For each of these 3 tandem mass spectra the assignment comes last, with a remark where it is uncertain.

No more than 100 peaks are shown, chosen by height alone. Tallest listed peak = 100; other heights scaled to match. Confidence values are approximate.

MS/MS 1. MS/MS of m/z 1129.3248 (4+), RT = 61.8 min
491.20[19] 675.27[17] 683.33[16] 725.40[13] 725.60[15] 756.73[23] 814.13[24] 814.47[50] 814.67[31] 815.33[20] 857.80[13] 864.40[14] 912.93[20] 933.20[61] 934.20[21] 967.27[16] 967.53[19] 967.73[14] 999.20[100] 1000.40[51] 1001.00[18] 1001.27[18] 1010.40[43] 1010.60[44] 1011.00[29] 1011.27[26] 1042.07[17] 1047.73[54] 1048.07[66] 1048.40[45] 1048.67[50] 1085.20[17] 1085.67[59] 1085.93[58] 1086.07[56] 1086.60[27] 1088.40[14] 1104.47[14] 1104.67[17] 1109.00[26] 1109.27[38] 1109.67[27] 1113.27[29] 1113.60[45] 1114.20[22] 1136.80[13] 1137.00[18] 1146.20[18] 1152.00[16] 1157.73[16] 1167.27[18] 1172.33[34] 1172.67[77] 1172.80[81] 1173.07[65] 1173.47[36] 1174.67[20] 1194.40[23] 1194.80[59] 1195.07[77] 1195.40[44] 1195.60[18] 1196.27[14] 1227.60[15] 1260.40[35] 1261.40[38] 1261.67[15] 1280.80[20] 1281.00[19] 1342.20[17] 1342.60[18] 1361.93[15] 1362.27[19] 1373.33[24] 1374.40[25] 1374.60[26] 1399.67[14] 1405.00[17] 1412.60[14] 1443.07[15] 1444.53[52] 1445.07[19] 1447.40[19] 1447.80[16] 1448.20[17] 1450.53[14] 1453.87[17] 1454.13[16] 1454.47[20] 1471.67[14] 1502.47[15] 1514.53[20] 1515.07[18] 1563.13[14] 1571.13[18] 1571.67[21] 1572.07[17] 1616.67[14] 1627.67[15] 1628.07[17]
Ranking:
  [TMTpro]-ADAQQN[Deamidated]K[TMTpro]FN[Deamidated]K[TMTpro]DQQSAFYEILNM[Oxidation]PNLNEEQR, 0.30
  [TMTpro]-ADAQQ[Deamidated]NK[TMTpro]FN[Deamidated]K[TMTpro]DQQSAFYEILNM[Oxidation]PNLNEEQR, 0.10
  [TMTpro]-ADAQ[Deamidated]QNK[TMTpro]FN[Deamidated]K[TMTpro]DQQSAFYEILNM[Oxidation]PNLNEEQR, 0.10
  [TMTpro]-ADAQQN[Deamidated]K[TMTpro]FNK[TMTpro]DQQSAFYEILN[Deamidated]M[Oxidation]PNLNEEQR, 0.05
Same sequence; the site is what is uncertain.
Peak assignments (best match):
- y8, 999.20
- b22 3+, 1172.80
- b19 3+, 1048.07
- b6, 933.20
- y24 3+, 1194.80
- b20 3+, 1085.67
- y21 2+, 1444.53
- b9 2+, 814.47
- y10, 1260.40
- y11, 1373.33
- b8 2+, 756.73
- b6 isotope, 934.20
- b18 2+, 1514.53
- b2, 491.20
- b19 2+, 1571.13
- y9, 1146.20
- y5, 675.27
- b12 2+, 1152.00
- b7 2+, 683.33
- b9 or b20 2+, 1627.67

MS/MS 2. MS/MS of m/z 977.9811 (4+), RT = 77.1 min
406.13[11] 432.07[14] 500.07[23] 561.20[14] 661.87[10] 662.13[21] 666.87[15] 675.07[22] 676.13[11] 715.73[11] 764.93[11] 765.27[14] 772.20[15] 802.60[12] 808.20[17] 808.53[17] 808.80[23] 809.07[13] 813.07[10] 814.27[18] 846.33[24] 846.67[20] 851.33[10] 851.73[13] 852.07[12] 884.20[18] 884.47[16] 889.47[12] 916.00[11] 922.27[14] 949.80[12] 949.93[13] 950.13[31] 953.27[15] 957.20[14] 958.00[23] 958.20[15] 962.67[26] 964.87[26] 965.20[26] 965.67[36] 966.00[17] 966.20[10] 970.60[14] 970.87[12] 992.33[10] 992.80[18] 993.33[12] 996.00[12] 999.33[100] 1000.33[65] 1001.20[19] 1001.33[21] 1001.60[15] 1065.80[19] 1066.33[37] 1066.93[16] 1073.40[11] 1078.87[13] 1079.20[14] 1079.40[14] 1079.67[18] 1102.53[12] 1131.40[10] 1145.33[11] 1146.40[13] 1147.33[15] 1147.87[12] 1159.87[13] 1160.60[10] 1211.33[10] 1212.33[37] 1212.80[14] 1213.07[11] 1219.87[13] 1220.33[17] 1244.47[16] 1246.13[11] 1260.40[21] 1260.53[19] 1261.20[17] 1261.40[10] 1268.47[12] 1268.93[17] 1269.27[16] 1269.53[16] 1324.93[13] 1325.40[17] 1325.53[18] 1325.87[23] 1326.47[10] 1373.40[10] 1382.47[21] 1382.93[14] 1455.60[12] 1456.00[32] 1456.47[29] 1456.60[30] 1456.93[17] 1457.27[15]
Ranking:
  [TMTpro]-ADNN[Deamidated]FNK[TMTpro]EQQNAFYEILNM[Oxidation]PNLNEEQR, 0.25
  [TMTpro]-ADN[Deamidated]NFNK[TMTpro]EQQNAFYEILNM[Oxidation]PNLNEEQR, 0.25
  [TMTpro]-ADNNFN[Deamidated]K[TMTpro]EQQNAFYEILNM[Oxidation]PNLNEEQR, 0.20
  [TMTpro]-ADNNFNK[TMTpro]EQQN[Deamidated]AFYEILNM[Oxidation]PNLNEEQR, 0.15
Same sequence; the site is what is uncertain.
Peak assignments (best match):
- y8, 999.33
- y8 isotope, 1000.33
- b15 2+, 1212.33
- b13 2+, 1066.33
- b19 2+, 1456.00
- y5, 675.07
- y10, 1260.40
- y13 2+, 808.20
- b17 2+, 1325.40
- y4, 561.20
- y3, 432.07
- y9, 1146.40
- b16 2+, 1268.47
- y5 isotope, 676.13

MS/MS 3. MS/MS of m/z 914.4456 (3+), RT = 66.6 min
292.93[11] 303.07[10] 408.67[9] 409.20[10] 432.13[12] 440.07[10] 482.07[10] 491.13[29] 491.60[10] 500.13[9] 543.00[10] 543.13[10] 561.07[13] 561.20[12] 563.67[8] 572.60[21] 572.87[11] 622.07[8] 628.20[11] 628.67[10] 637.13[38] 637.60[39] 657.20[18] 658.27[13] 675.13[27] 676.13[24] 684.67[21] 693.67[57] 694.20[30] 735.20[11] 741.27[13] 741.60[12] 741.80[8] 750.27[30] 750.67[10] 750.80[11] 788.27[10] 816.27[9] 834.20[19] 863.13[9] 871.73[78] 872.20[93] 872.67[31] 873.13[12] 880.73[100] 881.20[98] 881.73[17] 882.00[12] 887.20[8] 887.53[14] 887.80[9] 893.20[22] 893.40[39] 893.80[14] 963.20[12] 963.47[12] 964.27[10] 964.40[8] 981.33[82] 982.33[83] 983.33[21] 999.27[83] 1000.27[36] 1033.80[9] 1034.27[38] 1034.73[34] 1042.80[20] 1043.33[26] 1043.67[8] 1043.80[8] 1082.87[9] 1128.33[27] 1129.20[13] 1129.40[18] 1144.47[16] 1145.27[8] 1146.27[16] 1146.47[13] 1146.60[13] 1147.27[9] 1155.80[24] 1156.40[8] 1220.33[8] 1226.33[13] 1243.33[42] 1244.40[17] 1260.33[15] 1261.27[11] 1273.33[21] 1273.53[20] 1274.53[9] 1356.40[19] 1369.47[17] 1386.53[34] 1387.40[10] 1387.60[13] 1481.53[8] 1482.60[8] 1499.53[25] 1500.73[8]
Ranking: no reliable match

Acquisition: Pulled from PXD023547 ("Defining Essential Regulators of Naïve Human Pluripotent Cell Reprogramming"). Material from Homo sapiens was analysed. Digest: trypsin. Instrument: Orbitrap Fusion Lumos; fragmentation: CID. The fragment scans are low resolution (about ±0.5 m/z).